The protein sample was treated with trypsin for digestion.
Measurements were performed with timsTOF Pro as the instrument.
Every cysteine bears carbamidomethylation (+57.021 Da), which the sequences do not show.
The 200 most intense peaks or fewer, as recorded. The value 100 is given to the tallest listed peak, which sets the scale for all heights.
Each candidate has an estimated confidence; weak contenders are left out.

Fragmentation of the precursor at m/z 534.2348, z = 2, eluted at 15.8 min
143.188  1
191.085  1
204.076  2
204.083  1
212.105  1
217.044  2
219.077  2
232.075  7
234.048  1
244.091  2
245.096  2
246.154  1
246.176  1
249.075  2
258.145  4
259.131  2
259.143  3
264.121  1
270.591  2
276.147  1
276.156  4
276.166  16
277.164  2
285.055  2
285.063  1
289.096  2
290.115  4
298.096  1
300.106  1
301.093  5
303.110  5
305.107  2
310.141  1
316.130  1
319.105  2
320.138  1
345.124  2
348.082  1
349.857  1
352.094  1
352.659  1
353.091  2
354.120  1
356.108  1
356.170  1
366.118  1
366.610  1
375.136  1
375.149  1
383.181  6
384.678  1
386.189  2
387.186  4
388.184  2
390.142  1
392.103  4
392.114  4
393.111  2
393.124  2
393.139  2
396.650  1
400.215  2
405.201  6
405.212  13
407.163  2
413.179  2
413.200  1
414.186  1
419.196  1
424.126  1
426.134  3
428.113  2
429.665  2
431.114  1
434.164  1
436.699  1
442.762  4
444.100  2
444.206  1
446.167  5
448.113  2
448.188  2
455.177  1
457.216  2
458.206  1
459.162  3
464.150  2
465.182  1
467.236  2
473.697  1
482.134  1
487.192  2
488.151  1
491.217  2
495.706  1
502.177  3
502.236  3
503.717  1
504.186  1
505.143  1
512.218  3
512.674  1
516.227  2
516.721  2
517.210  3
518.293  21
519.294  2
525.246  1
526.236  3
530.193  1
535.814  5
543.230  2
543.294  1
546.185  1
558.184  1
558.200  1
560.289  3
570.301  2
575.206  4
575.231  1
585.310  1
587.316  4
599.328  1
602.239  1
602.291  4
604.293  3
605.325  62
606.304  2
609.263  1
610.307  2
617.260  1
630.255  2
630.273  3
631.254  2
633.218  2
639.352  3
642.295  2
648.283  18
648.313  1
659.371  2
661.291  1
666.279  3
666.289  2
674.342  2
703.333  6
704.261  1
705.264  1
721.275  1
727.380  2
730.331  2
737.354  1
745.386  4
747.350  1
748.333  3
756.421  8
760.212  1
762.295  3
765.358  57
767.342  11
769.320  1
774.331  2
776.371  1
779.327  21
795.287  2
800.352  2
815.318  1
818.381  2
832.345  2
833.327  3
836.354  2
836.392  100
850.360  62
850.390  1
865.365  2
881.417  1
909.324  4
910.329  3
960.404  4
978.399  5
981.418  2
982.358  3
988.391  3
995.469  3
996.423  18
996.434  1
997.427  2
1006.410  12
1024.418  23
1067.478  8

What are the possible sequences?
ACACSIETR [secure]

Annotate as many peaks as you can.
836.39 y7 | 605.33 y5 | 765.36 y6 | 518.29 y4 | 996.42 y8 | 276.17 y2 | 405.21 y3 | 232.08 b2 | 383.18 y6 2+ | 303.11 b3 | 392.10 internal-CAC | 587.32 y5-H2O | 259.14 y2-NH3 | 748.33 y6-NH3 | 388.18 y3-NH3 | 519.29 y4 isotope | 319.11 internal-ACS | 997.43 y8 isotope | 818.38 y7-H2O | 747.35 y6-H2O | 204.08 a2
Looks chimeric with: SMAMNEEEK/2 at m/z 534.72, with 276.16 y2 | 290.12 b3 | 648.28 y5 | 779.33 y6 | 850.36 y7